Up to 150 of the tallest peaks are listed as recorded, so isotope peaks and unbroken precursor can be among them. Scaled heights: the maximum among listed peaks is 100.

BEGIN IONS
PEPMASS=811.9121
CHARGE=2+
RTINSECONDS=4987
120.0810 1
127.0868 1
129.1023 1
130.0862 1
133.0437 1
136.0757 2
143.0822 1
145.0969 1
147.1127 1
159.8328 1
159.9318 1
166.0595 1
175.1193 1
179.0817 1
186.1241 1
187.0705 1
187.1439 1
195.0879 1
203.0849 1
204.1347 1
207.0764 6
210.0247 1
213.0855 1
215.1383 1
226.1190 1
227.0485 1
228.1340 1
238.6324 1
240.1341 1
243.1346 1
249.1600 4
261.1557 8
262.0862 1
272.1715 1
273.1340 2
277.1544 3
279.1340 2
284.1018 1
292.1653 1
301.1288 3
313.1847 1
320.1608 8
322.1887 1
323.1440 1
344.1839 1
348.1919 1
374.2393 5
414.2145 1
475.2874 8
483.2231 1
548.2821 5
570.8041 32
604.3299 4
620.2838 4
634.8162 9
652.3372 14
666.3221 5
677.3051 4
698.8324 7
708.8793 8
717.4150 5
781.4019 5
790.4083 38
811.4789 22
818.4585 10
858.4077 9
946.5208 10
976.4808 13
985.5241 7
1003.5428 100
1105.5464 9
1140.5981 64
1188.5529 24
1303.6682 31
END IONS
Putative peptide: (carb)-YLYHGQTLETLGGK - 0.85
Elemental formula: C73H111N19O23; Calculated mass: 1621.8100 Da; Precursor mass error: -0.2 ppm; Matched intensity: 69%; Bonds covered: 13 of 13; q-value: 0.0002; Species: Homo sapiens
Peak annotations: y10 (1003.5428), y11 (1140.5981), y11^2 (570.8041), y12 (1303.6682), y12^2 (652.3372), y8 (818.4585), y9 (946.5208), y3 (261.1557), y5 (475.2874), y13^2 (708.8793), b2 (320.1608), y10-H2O (985.5241), b1 (207.0764), y4 (374.2393), y7 (717.4150), b4 (620.2838), y6 (604.3299), internal LY-CO (249.1600), b5 (677.3051), internal YH (301.1288), internal LY (277.1544), Imm-Y (136.0757), internal YH-CO (273.1340), a1 (179.0817), b3 (483.2231), y2 (204.1347), y1-H2O (129.1023), internal LYH (414.2145), y1 (147.1127), y2-H2O (186.1241), internal HG (195.0879), internal TLE (344.1839), a2 (292.1653), y1-NH3 (130.0862), internal HGQ (323.1440), internal LGG (228.1340), internal TL (215.1383), internal LE (243.1346), internal TL-CO (187.1439)

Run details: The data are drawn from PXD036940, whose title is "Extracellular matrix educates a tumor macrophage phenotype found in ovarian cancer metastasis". The sample originates from Homo sapiens. The sample: clinical group: ovarian cancer metastasis; extract: ECM enrichment, urea solubilization, trypsin digest. Digestion was done with trypsin. Spectrometer: Q Exactive.